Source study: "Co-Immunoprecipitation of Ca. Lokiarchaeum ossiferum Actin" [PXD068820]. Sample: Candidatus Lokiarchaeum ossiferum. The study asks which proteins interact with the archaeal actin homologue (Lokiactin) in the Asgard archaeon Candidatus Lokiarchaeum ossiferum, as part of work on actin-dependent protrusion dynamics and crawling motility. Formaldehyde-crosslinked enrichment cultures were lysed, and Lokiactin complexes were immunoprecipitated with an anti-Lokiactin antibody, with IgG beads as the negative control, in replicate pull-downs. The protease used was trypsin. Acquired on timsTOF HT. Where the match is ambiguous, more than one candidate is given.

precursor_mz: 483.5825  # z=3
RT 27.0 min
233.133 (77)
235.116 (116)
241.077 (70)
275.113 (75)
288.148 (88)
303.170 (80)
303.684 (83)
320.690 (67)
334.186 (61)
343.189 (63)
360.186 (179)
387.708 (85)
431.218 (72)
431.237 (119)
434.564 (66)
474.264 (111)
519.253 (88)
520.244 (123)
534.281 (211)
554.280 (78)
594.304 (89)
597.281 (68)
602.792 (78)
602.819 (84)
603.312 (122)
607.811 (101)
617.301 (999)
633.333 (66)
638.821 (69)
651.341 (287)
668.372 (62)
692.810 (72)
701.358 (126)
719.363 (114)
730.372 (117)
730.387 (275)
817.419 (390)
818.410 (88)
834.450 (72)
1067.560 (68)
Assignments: 431.237 -> y3 | 617.301 -> y5 | 730.387 -> y6 | 817.419 -> y7 | 1067.560 -> y9 | 534.281 -> y9²⁺ | 602.819 -> y10²⁺ | 651.341 -> y11²⁺ | 434.564 -> y11³⁺ | 519.253 -> b4 | 719.363 -> b6 | 360.186 -> b6²⁺ | 594.304 -> y10-NH3²⁺ | 701.358 -> b6-H2O
Top candidate: FPHHLSIGEQQR
Match confidence: 99%
Other candidates: none in contention
Elemental formula: C64H97N21O18 | Error: -4.4 ppm | Intensity explained: 59% | Bonds covered: 8 of 11 | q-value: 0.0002 | Order not fixed by the main ion series: G8-E9, Q10-R12